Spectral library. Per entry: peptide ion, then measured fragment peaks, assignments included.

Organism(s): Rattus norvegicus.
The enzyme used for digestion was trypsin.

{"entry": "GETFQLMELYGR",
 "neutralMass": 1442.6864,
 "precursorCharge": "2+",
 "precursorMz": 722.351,
 "peak_list": [[101.072, 28, "immonium Q"], [102.055, 19, "immonium E"], [104.053, 9, "immonium M"], [112.087, 8, "immonium R-NH3"], [120.081, 100, "immonium F"], [124.040, 6], [129.103, 7], [133.086, 8], [136.076, 34, "immonium Y"], [141.066, 21], [147.113, 6], [153.055, 6], [158.092, 11, "y1-NH3"], [159.077, 41, "a2"], [165.102, 17], [175.119, 39, "y1"], [176.107, 6], [187.072, 88, "b2"], [196.145, 7], [197.129, 8], [201.123, 8], [203.118, 11], [213.087, 9], [214.155, 11, "internal-QL-CO"], [215.114, 15, "y2-NH3"], [215.139, 6, "internal-EL-CO"], [217.137, 7, "internal-LM-CO"], [221.129, 65, "internal-TF-CO"], [231.113, 7, "internal-TF-H2O"], [232.141, 39, "y2"], [242.114, 7], [242.150, 8, "internal-QL"], [243.097, 6], [243.134, 7, "internal-EL"], [244.093, 11], [245.132, 5, "internal-LM"], [249.124, 20, "internal-TF"], [249.159, 9], [252.098, 10], [258.145, 6], [261.091, 28, "internal-ME"], [270.109, 56, "b3-H2O"], [276.134, 32, "internal-FQ"], [288.119, 41, "b3"], [314.150, 5], [356.164, 11, "internal-LME-H2O"], [374.175, 27, "internal-LME"], [377.183, 14, "internal-TFQ"], [378.177, 20, "y3-NH3"], [389.182, 18], [395.204, 36, "y3"], [417.177, 10, "b4-H2O"], [496.256, 8, "y8-H2O(2+)"], [508.288, 48, "y4"], [619.318, 6, "y5-H2O"], [637.331, 45, "y5"], [768.371, 98, "y6"], [881.455, 94, "y7"], [991.505, 9, "y8-H2O"], [992.489, 32, "y8-NH3"], [1009.514, 52, "y8"], [1156.583, 23, "y9"], [1257.622, 6, "y10"], [1258.637, 7, "y10 iso1"]]}
Estimated confidence: 99%

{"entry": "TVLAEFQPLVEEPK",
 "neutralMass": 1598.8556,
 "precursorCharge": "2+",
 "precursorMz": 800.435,
 "peak_list": [[101.071, 10, "immonium Q"], [109.029, 16], [120.081, 19, "immonium F"], [125.060, 10], [129.055, 10], [129.102, 7, "y1-H2O"], [131.070, 9], [133.086, 30], [136.076, 7], [141.055, 12], [153.055, 32], [157.134, 11, "internal-LA-CO"], [173.129, 100, "a2"], [175.097, 10], [183.149, 7, "internal-PL-CO"], [185.081, 16], [185.129, 20, "internal-LA"], [197.081, 8], [201.087, 10, "internal-AE"], [201.124, 83, "b2"], [211.144, 15, "internal-PL"], [213.159, 3, "internal-VL"], [215.092, 9], [229.107, 5], [229.118, 6, "internal-VE"], [241.107, 6], [244.166, 23, "y2"], [259.119, 13], [271.060, 28], [276.136, 12, "internal-FQ"], [303.144, 13], [310.212, 8, "internal-PLV"], [314.171, 9, "internal-LAE"], [314.208, 15, "b3"], [347.170, 10], [355.198, 13, "y3-H2O"], [358.161, 6, "internal-VEE"], [391.197, 8], [393.249, 8], [403.209, 9], [421.244, 7], [439.256, 13, "internal-PLVE"], [502.251, 12, "y4"], [568.299, 18, "internal-PLVEE"], [601.319, 7, "y5"], [811.456, 38, "y7"], [922.491, 9, "y8-NH3"], [1086.581, 7, "y9"], [1215.625, 5, "y10"], [1286.657, 7, "y11"]]}
Estimated confidence: 99%